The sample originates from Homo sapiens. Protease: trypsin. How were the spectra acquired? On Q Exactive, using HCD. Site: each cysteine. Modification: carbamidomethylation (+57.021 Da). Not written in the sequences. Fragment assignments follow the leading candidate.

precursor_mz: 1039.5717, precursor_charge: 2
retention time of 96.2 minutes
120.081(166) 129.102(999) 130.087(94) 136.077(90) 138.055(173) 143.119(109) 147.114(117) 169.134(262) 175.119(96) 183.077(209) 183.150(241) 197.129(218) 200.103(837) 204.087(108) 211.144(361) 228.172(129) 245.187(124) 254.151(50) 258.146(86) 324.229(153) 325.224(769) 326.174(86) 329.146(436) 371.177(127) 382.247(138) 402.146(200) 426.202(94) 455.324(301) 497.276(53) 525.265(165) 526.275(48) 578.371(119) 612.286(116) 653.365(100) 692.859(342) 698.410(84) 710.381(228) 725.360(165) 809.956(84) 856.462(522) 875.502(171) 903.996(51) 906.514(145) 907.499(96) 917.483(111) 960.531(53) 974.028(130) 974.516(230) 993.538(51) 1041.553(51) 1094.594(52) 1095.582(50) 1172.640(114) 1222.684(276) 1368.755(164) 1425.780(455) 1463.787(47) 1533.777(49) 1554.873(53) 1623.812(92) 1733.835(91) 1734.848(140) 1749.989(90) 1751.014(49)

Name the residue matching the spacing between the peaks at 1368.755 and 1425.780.
It works out to 57.025, which fits glycine (G) (residue mass 57.021).

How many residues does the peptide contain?
The peptide is 20 residues long.

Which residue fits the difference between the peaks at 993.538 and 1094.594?
The interval measures 101.056 and matches threonine (T), residue mass 101.048.

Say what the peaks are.
mz,ion
169.13,PV-CO internal
183.08,b2-NH3
183.15,PI-CO internal
197.13,PV internal
200.10,b2
211.14,PI internal
228.17,VK internal
245.19,y2
254.15,GPV internal
324.23,PII internal
325.22,PVK internal
326.17,EPV internal
329.15,b3
371.18,CPI internal
382.25,PVKG internal
402.15,PGSC internal
426.20,b4
455.32,y4
497.28,b10^2
525.27,b5
578.37,PVKGPV internal
612.29,PGSCPI internal
653.37,b6
710.38,b7
856.46,y8
875.50,y17^2
906.51,b9
917.48,b18^2
974.03,b19^2
993.54,b10
1094.59,b11
1172.64,y11
1222.68,b12
1368.76,y13
1425.78,y14
1463.79,b15
1623.81,b16
1749.99,y17

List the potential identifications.
1) AQEPVKGPVSTKPGSCPIIL (prob. 99%)

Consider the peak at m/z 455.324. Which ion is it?
The m/z 455.324 peak is y4, meaning the last 4 residues (PIIL), charge 1+.

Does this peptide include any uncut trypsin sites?
1, located after K6.